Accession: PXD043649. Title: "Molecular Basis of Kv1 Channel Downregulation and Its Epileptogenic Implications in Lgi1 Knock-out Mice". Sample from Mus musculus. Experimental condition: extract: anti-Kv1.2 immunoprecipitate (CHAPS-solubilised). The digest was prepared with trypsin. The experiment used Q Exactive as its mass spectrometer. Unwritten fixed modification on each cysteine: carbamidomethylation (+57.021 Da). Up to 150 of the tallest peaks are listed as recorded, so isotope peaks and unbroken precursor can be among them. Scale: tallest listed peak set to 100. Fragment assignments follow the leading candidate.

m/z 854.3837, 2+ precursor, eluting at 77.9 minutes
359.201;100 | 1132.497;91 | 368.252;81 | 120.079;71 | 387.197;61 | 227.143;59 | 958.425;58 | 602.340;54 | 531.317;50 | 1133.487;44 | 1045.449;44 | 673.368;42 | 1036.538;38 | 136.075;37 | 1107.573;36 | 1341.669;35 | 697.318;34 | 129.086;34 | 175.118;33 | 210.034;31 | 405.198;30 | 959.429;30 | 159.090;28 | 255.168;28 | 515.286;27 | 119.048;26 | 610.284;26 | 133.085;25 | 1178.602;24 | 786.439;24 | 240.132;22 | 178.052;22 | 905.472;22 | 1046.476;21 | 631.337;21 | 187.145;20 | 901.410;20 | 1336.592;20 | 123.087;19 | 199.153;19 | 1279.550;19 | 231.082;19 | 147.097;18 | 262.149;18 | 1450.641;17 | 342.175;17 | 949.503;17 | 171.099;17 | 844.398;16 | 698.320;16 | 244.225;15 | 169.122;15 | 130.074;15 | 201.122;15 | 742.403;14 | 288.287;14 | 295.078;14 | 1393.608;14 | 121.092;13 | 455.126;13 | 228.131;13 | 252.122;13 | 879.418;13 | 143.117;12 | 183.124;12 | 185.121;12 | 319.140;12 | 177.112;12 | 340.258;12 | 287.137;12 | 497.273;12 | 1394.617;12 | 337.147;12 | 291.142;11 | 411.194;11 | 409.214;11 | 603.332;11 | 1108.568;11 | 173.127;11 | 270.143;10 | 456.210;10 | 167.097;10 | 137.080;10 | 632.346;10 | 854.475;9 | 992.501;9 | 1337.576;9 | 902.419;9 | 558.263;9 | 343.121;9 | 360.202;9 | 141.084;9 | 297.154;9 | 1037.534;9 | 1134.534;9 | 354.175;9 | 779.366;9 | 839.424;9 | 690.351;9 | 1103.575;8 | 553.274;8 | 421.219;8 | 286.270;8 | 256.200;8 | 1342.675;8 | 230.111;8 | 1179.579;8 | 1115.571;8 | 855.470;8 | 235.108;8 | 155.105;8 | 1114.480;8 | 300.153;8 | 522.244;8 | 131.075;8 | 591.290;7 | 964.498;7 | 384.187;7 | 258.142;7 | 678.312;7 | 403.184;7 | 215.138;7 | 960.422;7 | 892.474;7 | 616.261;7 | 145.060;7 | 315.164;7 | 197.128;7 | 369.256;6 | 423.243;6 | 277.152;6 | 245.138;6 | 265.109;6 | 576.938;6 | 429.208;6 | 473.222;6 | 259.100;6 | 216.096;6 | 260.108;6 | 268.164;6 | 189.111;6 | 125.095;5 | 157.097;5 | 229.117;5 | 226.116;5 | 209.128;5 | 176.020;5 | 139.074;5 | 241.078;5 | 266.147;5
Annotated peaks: [(175.118, "y(1)"), (262.149, "y(2)"), (409.214, "y(3)"), (553.274, "y(5)"), (610.284, "y(6)"), (697.318, "y(7)"), (844.398, "y(8)"), (901.410, "y(9)"), (958.425, "y(10)"), (1045.449, "y(11)"), (1132.497, "y(12)"), (1279.550, "y(13)"), (1336.592, "y(14)"), (1393.608, "y(15)"), (1450.641, "y(16)"), (145.060, "b(2)"), (258.142, "b(3)"), (315.164, "b(4)"), (429.208, "b(6)"), (1114.480, "y(12)-H2O"), (240.132, "b(3)-H2O"), (297.154, "b(4)-H2O"), (354.175, "b(5)-H2O"), (411.194, "b(6)-H2O"), (558.263, "b(7)-H2O"), (228.131, "int(LGG)"), (319.140, "int(GGGF)"), (120.079, "immonium F"), (698.320, "y(7) iso1"), (902.419, "y(9) iso1"), (959.429, "y(10) iso1"), (1394.617, "y(15) iso1")]
Assignment: GSLGGGFSSGGFSGGSFSR (high, 99%)
Modifications: none
Molecular formula: C73H106N22O26
Precursor error: -7.0 ppm
Taxon: Homo sapiens